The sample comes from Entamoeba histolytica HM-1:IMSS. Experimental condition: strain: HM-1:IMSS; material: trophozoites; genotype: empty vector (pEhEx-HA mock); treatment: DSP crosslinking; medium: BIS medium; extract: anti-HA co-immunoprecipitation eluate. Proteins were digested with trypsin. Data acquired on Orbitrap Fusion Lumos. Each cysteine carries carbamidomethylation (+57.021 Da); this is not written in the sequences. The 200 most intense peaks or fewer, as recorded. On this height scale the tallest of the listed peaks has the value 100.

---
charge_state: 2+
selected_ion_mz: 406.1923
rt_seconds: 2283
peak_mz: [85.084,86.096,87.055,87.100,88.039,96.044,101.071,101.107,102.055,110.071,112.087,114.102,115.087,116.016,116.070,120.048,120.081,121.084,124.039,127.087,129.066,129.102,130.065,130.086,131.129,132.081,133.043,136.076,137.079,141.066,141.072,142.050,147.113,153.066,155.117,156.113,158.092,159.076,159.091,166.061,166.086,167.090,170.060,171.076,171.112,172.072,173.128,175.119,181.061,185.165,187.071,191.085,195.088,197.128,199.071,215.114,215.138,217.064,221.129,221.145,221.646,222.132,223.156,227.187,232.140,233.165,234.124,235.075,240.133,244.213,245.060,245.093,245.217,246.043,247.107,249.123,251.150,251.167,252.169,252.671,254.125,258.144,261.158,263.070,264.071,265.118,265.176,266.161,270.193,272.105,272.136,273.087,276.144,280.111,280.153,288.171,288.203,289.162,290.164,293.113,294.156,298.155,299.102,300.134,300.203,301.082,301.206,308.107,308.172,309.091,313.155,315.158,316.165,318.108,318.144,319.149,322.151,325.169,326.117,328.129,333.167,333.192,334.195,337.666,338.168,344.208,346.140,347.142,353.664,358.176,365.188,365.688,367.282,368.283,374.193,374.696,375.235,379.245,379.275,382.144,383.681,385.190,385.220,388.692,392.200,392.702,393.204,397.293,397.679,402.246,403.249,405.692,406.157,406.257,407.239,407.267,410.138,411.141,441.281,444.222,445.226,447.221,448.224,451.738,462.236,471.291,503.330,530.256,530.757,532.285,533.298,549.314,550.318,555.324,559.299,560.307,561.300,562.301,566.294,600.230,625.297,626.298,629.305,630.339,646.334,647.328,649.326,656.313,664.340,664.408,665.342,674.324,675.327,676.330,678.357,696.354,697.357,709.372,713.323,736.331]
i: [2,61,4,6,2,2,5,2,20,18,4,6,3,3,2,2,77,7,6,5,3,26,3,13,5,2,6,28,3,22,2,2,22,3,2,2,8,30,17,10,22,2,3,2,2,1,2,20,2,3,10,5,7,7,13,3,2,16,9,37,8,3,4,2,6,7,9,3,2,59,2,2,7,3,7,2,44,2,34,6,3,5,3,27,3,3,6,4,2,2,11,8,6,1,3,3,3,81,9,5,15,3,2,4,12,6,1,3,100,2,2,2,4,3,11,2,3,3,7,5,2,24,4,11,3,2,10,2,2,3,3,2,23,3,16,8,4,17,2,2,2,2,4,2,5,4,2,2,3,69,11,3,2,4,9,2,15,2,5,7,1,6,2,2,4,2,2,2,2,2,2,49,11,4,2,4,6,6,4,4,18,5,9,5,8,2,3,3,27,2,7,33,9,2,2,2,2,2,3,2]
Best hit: M(+15.99)DFIGGR [99%]
Molecular formula: C34H54N10O11S
Intensity explained: 34%
Backbone bonds with an ion: 6 of 6
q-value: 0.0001
Order not shown by the fragments: none
Peak annotations:
imm. L/I: 86.10
imm. L/I+i: 87.10
imm. D: 88.04
imm. R-NH3: 112.09
a1: 120.05
imm. F: 120.08
imm. F+i: 121.08
y1-NH3: 158.09
y1: 175.12
b2-CH4SO: 199.07
y2-NH3: 215.11
y2: 232.14
a2: 235.08
b2-H2O: 245.06
b2: 263.07
b2+i: 264.07
y3-NH3: 272.14
y3: 289.16
y3+i: 290.16
b3-CH4SO: 346.14
b3-CH4SO+i: 347.14
prec-CH4SO^2: 374.19
prec-CH4SO^2+i: 374.70
a3: 382.14
y4-NH3: 385.22
prec-NH3^2: 397.68
y4: 402.25
y4+i: 403.25
b3: 410.14
b3+i: 411.14
y5-NH3: 532.29
y5: 549.31
y5+i: 550.32
y6-H2O: 646.33
y6: 664.34
y6+i: 665.34